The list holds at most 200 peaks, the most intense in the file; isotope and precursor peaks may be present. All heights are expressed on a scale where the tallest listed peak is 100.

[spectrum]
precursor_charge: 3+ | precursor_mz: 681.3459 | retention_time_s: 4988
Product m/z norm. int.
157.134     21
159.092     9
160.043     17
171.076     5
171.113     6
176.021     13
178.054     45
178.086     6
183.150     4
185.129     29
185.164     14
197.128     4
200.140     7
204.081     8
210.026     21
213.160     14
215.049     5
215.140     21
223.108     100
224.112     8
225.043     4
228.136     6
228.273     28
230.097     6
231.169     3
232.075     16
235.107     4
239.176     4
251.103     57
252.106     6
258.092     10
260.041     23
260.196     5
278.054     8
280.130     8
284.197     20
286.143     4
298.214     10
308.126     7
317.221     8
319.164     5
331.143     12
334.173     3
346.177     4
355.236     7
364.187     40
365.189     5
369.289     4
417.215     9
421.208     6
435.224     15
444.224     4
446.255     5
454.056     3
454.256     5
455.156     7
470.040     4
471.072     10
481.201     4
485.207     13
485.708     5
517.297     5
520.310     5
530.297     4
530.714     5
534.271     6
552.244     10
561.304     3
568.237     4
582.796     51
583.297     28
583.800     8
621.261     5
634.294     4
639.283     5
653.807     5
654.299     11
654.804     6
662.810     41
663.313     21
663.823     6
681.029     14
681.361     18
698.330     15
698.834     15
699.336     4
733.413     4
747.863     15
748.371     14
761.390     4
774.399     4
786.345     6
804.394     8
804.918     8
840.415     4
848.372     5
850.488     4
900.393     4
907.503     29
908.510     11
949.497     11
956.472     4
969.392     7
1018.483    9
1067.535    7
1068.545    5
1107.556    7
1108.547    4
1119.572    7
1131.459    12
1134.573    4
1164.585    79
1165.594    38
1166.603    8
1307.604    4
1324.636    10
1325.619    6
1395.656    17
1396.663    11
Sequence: SYLALVAC[Carbamidomethyl]PC[Carbamidomethyl]PH[Carbamidomethyl]VAEGLK
Match confidence: moderate, 70%
Other candidates: none
Measured neutral mass: 2041.016 Da
Ions assigned:
| m/z | ion |
|---|---|
| 223.108 | a2 |
| 1164.585 | y10 |
| 251.103 | b2 |
| 582.796 | y10^2 |
| 662.810 | y11^2 |
| 364.187 | b3 |
| 1165.594 | y10 13C |
| 907.503 | y8 |
| 185.129 | int. LA |
| 583.297 | y10^2 13C |
| 663.313 | y11^2 13C |
| 157.134 | int. LA-28 |
| 284.197 | int. ALV |
| 1395.656 | y12 |
| 232.075 | int. AC[Carbamidomethyl] |
| 698.330 | y12^2 |
| 435.224 | b4 |
| 747.863 | y13^2 |
| 698.834 | y12^2 13C |
| 185.164 | int. LV-28 |
| 748.371 | y13^2 13C |
| 213.160 | int. LV |
| 331.143 | int. VAC[Carbamidomethyl] |
| 1396.663 | y12 13C |
| 654.299 | y11-17^2 |
| 908.510 | y8 13C |
| 1324.636 | y11 |
| 258.092 | int. C[Carbamidomethyl]P |
| 298.214 | int. LAL |
| 417.215 | b4-18 |
| 204.081 | int. AC[Carbamidomethyl]-28 |
| 1166.603 | y10 13C2 |
| 317.221 | y3 |
| 804.394 | y14^2 |
| 224.112 | a2 13C |
| 583.800 | y10^2 13C2 |
| 355.236 | int. ALVA |
| 1067.535 | y9 |
| 230.097 | int. C[Carbamidomethyl]P-28 |
| 252.106 | b2 13C |
| 654.804 | y11-17^2 13C |
| 171.113 | int. VA |
| 534.271 | y9^2 |
| 365.189 | b3 13C |
| 517.297 | y5 |
| 653.807 | y11-18^2 |
| 454.256 | y8^2 |
| 260.196 | y2 |
| 1068.545 | y9 13C |
| 446.255 | y4 |
| 530.297 | b5-18 |
| 699.336 | y12^2 13C2 |
| 346.177 | b3-18 |
| 1307.604 | y11-17 |

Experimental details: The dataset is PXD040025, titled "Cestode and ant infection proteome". The biological source of the sample is Temnothorax nylanderi. The peptides come from proteins digested with trypsin. MS/MS on Q Exactive HF, fragmentation by HCD.